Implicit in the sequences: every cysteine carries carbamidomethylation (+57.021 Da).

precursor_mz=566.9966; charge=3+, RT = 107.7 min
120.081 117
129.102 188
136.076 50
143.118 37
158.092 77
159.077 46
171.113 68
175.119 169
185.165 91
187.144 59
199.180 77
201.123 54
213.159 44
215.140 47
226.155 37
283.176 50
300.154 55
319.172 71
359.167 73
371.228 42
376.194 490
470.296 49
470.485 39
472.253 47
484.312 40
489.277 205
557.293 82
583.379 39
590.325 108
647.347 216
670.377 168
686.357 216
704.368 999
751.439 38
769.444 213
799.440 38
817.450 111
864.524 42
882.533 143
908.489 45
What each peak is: [(175.12, "y(1) +R"), (319.17, "y(3) +GS"), (376.19, "y(4) +G"), (489.28, "y(5) +I"), (590.33, "y(6) +T"), (647.35, "y(7) +G"), (704.37, "y(8) +G"), (817.45, "y(9) +L"), (213.16, "b(2) +VL"), (470.30, "b(4) +KE"), (583.38, "b(5) +L"), (769.44, "b(7) +AD"), (882.53, "b(8) +L"), (158.09, "y(1)-NH3"), (359.17, "y(4)-NH3"), (472.25, "y(5)-NH3"), (686.36, "y(8)-H2O"), (799.44, "y(9)-H2O"), (751.44, "b(7)-H2O"), (864.52, "b(8)-H2O"), (185.17, "a(2)"), (143.12, "internal-LG-CO"), (159.08, "internal-GT"), (171.11, "internal-LG"), (187.14, "internal-TI-CO"), (215.14, "internal-TI"), (300.15, "internal-LAD"), (371.23, "internal-LKE"), (484.31, "internal-LKEL")]
Best match: VLKELADLLGGTIGGSR
Confidence: 99%
Not ruled out: none in contention
Chemical formula: C74H131N21O24 | Matched intensity: 81% | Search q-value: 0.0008 | Measured neutral mass: 1697.968 Da | Residues whose order the peaks leave open: V1-L2, K3-E4, A6-D7, G15-S16

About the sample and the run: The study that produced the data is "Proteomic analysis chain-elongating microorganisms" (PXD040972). Experimental condition: organism: Clostridium kluyveri-dominated enrichment culture; material: cell pellet; medium: mineral medium. Digest: trypsin. Spectra were acquired by HCD fragmentation; the instrument was Q Exactive.